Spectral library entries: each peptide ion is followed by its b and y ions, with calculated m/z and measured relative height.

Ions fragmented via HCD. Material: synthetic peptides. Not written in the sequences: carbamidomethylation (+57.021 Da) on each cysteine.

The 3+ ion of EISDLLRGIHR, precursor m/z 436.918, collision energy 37
156.593	1	y2++
175.119	51	y1
243.134	1	b2
312.178	6	y2
319.696	5	y5++
376.238	14	y6++
425.262	3	y3
432.780	65	y7++
482.283	24	y4
490.293	25	y8++
533.809	100	y9++
590.352	5	y10++

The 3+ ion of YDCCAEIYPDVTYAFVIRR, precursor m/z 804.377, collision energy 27
175.119	5	y1
279.098	11	b2
439.128	20	b3
462.774	1	y7++
513.298	1	y8++
562.832	21	y9++
599.159	4	b4
620.346	3	y10++
668.872	45	y11++
670.196	4	b5
690.441	1	y5
750.404	83	y12++
799.239	6	b6
806.946	74	y13++
871.467	88	y14++
906.986	100	y15++
912.323	3	b7
987.001	62	y16++
1067.016	20	y17++
1075.386	1	b8
1124.530	13	y18++
1336.737	2	y11

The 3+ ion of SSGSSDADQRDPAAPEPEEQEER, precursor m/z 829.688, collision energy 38
175.071	15	b2
175.119	21	y1
232.093	5	b3
304.162	19	y2
319.125	4	b4
406.157	1	b5
433.204	5	y3
458.704	28	y7++
521.184	1	b6
553.721	3	b11++
561.263	15	y4
571.752	2	y9++
602.247	1	b12++
607.270	1	y10++
637.766	1	b13++
673.284	3	b14++
690.305	23	y5
691.315	7	y12++
707.248	1	b8
819.348	15	y6
826.879	2	y14++
890.908	12	y15++
899.380	8	b18++
916.401	100	y7
948.422	4	y16++
983.940	7	y17++
991.408	3	b10
1041.454	2	y18++
1045.443	11	y8
1084.970	5	y19++
1106.434	15	b11
1128.486	2	y20++
1142.496	49	y9
1156.973	4	b22++
1156.997	4	y21++
1203.487	1	b12
1213.533	7	y10
1274.524	5	b13
1284.570	2	y11
1345.562	11	b14
1381.623	9	y12
1571.657	1	b16

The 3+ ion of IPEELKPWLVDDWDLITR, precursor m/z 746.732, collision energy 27
175.119	7	y1
211.144	27	b2
276.167	18	y2
340.187	8	b3
389.251	21	y3
402.224	6	y6++
404.234	1	b7++
459.738	2	y7++
469.229	30	b4
497.274	42	b8++
502.335	41	y4
517.251	2	y8++
553.816	37	b9++
566.785	9	y9++
582.313	17	b5
603.350	29	b10++
617.362	53	y5
623.327	2	y10++
660.864	21	b11++
710.408	12	b6
716.367	1	y11++
718.377	24	b12++
764.893	21	y12++
803.441	46	y6
811.417	3	b13++
828.941	15	y13++
868.930	13	b14++
885.483	13	y14++
918.468	41	y7
925.472	3	b15++
950.004	30	y15++
982.014	1	b16++
993.540	15	b8
1014.525	66	y16++
1033.495	100	y8
1063.052	64	y17++
1106.625	10	b9
1132.563	47	y9
1205.693	3	b10
1245.647	10	y10
1320.720	1	b11
1431.727	2	y11
1435.747	2	b12
1528.779	24	y12
1656.874	1	y13

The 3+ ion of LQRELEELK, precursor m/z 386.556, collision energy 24
147.113	9	y1
199.629	1	b3++
242.150	3	b2
260.197	16	y2
264.150	3	b4++
316.187	1	y5++
385.214	2	b6++
389.239	4	y3
398.251	1	b3
449.735	3	b7++
458.759	27	y7++
506.277	1	b8++
518.282	10	y4
522.788	100	y8++
527.294	6	b4
631.366	1	y5
640.378	2	b5
769.420	2	b6
898.463	7	b7

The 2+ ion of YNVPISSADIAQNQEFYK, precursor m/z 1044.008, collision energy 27
147.113	4	y1
278.114	78	b2
310.176	7	y2
377.182	20	b3
457.245	6	y3
474.235	4	b4
586.287	4	y4
587.319	5	b5
674.351	4	b6
714.346	3	y5
750.852	2	y13++
761.383	2	b7
807.394	1	y14++
828.389	12	y6
832.420	2	b8
855.920	100	y15++
905.455	18	y16++
947.447	2	b9
956.447	11	y7
1027.484	30	y8
1060.531	4	b10
1131.568	1	b11
1140.568	11	y9
1255.595	16	y10
1259.627	1	b12
1326.632	11	y11
1413.664	14	y12
1500.697	29	y13
1613.781	6	y14
1710.833	44	y15
1777.839	1	b16
1809.902	1	y16

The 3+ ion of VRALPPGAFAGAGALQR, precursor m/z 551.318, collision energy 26
175.119	4	y1
269.179	4	b5++
303.178	5	y2
308.182	4	y6++
336.693	3	y7++
346.216	3	b7++
372.212	5	y8++
381.735	33	b8++
416.262	9	y3
440.298	11	b4
445.746	4	y9++
455.269	34	b9++
487.299	8	y4
490.787	29	b10++
519.298	22	b11++
537.351	1	b5
544.320	50	y5
554.817	11	b12++
558.301	1	y12++
583.327	6	b13++
606.828	4	y13++
615.357	19	y6
618.846	4	b14++
672.379	100	y7
675.388	1	b15++
691.425	11	b7
743.416	32	y8
762.462	76	b8
890.484	8	y9
909.531	15	b9
980.568	3	b10
1018.543	1	y11
1037.589	3	b11

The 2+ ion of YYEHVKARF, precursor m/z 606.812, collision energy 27
327.134	32	b2
379.227	73	y6++
393.224	28	y3
443.748	100	y7++
521.319	67	y4
524.272	49	b8++
525.280	76	y8++
593.235	31	b4
620.388	72	y5
692.304	39	b5
757.447	86	y6
886.489	76	y7

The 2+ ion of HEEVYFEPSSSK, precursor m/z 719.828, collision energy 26
147.113	19	y1
234.145	20	y2
267.109	100	b2
321.177	13	y3
396.151	30	b3
408.209	5	y4
495.220	40	b4
505.262	99	y5
634.304	19	y6
651.298	5	y11++
658.283	23	b5
781.373	25	y7
805.352	20	b6
934.394	45	b7
944.436	46	y8
1043.504	28	y9
1172.547	60	y10
1301.590	36	y11

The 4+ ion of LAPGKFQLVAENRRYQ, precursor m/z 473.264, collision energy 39
147.076	7	y1
185.128	31	b2
310.140	4	y2
311.675	1	y4++
368.696	27	y5++
433.217	2	y6++
466.241	7	y3
468.736	27	y7++
517.951	3	y12+++
518.270	40	y8++
536.958	2	y13+++
569.309	5	y14+++
574.812	48	y9++
622.342	4	y4
638.841	47	y10++
712.376	100	y11++
736.385	3	y5
776.423	16	y12++
804.934	63	y13++
865.427	2	y6
936.465	3	y7
1035.533	2	y8
1148.617	2	y9

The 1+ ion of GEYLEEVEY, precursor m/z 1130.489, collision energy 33
182.081	4	y1
187.071	39	b2
311.124	4	y2
350.135	100	b3
410.192	2	y3
463.219	16	b4
592.261	16	b5
721.304	10	b6
820.372	3	b7

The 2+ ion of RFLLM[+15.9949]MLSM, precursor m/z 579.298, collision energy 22
150.058	29	y1
237.090	86	y2
339.194	11	b5++
350.174	7	y3
404.714	7	b6++
461.256	16	b7++
504.772	40	b8++
677.380	28	b5
808.421	55	b6
921.505	100	b7
1008.537	39	b8

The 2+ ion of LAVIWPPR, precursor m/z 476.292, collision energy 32
175.119	22	y1
185.128	51	b2
272.172	8	y2
278.156	9	y4++
284.197	37	b3
334.698	3	y5++
369.224	64	y3
397.281	3	b4
555.304	100	y4
668.388	60	y5
767.456	40	y6
838.493	17	y7